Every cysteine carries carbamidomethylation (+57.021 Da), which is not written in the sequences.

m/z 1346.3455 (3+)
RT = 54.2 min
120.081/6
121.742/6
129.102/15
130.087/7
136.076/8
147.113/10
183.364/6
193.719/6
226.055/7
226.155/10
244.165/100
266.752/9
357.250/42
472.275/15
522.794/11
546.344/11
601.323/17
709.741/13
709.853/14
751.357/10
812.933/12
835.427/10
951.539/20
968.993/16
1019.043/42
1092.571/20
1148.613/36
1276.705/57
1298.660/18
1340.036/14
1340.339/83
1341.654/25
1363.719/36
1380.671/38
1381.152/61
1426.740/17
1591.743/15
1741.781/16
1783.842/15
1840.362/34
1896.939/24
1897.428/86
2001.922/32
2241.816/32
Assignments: {"147.113": "y1 +K", "244.165": "y2 +P", "357.250": "y3 +L", "472.275": "y4 +D", "601.323": "y5 +E", "835.427": "y7 +AY", "1380.671": "y24^2", "546.344": "b4", "951.539": "b7 +YKN", "1276.705": "b10 +PLD", "968.993": "b16^2", "1148.613": "b19^2 +VFL", "1426.740": "b24^2", "1840.362": "b31^2", "1896.939": "b32^2 +L", "129.102": "y1-H2O", "130.087": "y1-NH3", "226.155": "y2-H2O", "1591.743": "y28-NH3^2", "1340.339": "parent-NH3^3", "120.081": "imm F", "136.076": "imm Y", "1897.428": "b32^2 isotope"}
Top hit: RLLYYKNPLDAFEQGQVFLGNKEQGYEAYEDLPK at M+1
Conf.: 0.85
Alternative assignments: something else (0.15)
Chemical formula: C186H275N45O56; Calculated mass: 4035.0054 Da; Matched intensity: 62%; Source protein: Arf-GAP with dual PH domain-containing protein 2 (ADAP2, Q9NPF8); Species: Homo sapiens; Measured neutral mass: 4036.015 Da (M+1 peak); Residues the ladder does not order: R1-Y4, Y5-N7, P8-D10, A11-Q16, V17-L19, G20-Q24, G25-E27, A28-Y29

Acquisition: Species sampled: Homo sapiens. Proteins were digested with trypsin. Fragment ions were generated by HCD.